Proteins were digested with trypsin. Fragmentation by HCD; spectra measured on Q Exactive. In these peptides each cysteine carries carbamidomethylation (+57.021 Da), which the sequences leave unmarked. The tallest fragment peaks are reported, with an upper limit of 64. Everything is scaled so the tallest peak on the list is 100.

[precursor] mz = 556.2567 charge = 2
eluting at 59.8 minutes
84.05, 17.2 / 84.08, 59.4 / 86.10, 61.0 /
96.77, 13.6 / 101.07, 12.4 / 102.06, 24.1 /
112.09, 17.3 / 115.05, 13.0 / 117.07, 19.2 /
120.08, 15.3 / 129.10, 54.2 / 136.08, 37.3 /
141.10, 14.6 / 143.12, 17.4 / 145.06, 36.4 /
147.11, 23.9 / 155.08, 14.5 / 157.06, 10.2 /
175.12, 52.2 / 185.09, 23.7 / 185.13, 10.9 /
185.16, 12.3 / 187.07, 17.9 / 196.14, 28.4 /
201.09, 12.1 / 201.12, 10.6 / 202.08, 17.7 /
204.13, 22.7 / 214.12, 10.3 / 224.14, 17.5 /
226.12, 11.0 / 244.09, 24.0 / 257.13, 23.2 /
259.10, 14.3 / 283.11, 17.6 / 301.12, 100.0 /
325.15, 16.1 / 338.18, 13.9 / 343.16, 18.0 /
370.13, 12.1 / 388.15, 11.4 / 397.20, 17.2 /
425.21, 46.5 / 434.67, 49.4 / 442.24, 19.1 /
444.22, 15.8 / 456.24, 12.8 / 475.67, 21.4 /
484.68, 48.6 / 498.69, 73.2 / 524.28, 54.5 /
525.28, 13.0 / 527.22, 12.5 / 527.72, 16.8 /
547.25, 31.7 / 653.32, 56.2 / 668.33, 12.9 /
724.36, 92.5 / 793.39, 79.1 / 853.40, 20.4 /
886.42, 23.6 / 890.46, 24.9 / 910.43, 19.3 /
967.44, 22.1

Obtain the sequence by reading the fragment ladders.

The precursor m/z of 556.2567 at charge 2+ translates to a neutral mass of 1110.499 Da.

y series, read from the C-terminus, starting from water plus a proton (19.018):
y1 175.12: +156.10 = R
y2 338.18: +163.06 = Y
y3 425.21: +87.03 = S
y4 524.28: +99.07 = V
y5 653.32: +129.04 = E
y6 724.36: +71.04 = A
y7 853.40: +129.04 = E
y8 910.43: +57.03 = G
y9 967.44: +57.01 = G
Subtract the last y ion from the whole peptide (MH+): 144.07 = a gap (could be G + S, in either order)

b ions read from the N-terminal end; the starting point is a proton (1.007):
b2 145.06: +144.05 = a gap (could be G + S, in either order)
b3 202.08: +57.02 = G
b4 259.10: +57.02 = G
b5 388.15: +129.05 = E

So far the sequence reads <gap 144.05>GGEAEVSYR, with masses in place of the unread parts.

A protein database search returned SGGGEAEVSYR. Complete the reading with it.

144.05 Da is SG, whose residues add up to 144.053.
The whole peptide comes to 1110.494 Da, against 1110.499 measured.

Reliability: very high
Identified fragments: 84.05 is Imm-E-H2O, 102.06 is Imm-E, 112.09 is Imm-R-NH3, 117.07 is a2, 136.08 is Imm-Y, 145.06 is b2, 175.12 is y1, 202.08 is b3, 244.09 is int GGE, 259.10 is b4, 338.18 is y2, 370.13 is b5-H2O, 388.15 is b5, 425.21 is y3, 524.28 is y4, 547.25 is precursor-H2O^2+, 653.32 is y5, 724.36 is y6, 853.40 is y7, 910.43 is y8, 967.44 is y9